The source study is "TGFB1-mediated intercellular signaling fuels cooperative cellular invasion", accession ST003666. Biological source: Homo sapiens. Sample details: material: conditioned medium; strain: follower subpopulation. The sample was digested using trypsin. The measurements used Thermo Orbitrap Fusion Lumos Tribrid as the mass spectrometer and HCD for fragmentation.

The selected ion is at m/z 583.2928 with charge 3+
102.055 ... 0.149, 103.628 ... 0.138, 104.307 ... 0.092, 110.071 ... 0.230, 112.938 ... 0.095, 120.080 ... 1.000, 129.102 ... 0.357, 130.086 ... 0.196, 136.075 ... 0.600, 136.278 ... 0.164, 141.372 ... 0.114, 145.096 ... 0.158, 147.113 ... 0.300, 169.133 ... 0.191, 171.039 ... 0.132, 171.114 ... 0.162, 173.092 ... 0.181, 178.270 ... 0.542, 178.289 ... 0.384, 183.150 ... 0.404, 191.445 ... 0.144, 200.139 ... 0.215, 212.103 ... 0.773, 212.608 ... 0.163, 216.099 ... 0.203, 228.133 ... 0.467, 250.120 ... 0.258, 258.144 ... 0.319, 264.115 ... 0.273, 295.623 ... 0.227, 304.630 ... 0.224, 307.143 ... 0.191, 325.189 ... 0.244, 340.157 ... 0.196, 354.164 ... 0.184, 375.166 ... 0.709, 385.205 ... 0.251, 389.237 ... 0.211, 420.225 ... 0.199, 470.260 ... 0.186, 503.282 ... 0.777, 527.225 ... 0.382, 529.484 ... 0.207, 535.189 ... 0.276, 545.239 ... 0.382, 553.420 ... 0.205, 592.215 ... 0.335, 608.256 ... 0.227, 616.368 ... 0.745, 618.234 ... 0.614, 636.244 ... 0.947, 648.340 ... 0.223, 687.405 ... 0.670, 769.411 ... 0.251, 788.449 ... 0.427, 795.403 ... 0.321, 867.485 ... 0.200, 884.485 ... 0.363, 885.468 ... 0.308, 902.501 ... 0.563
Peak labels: y1 +K = 147.113; y3 +LE = 389.237; y4 +N = 503.282; y5 +L = 616.368; y6 +A = 687.405; y7 +T = 788.449; y8 +N = 902.501; b2 +PN = 212.103; b3 +Y = 375.166; b5 +C(+57.02)T = 636.244; y1-H2O = 129.102; y1-NH3 = 130.086; y2-H2O = 258.144; y8-H2O = 884.485; y8-NH3 = 885.468; b5-H2O = 618.234; int TA-CO = 145.096; int TA = 173.092; int LN-CO = 200.139; int NT = 216.099; int LN = 228.133; int PLN = 325.189; int LNLE = 470.260; immonium E = 102.055; immonium Y = 136.075
Top candidate: PNYC(+57.02)TPLNTALNLEK
How sure: 99%
Also possible: none in contention
Modified residues: carbamidomethylation on C4
Chemical formula: C76H122N20O25S
Calculated mass: 1746.8611 Da
Precursor error: -2.6 ppm
Matched intensity: 54%
Backbone bonds with an ion: 10 of 14
Protein: Latent-transforming growth factor beta-binding protein 1 (LTBP1, Q14766)
Protein's organism: Homo sapiens
Measured neutral mass: 1746.857 Da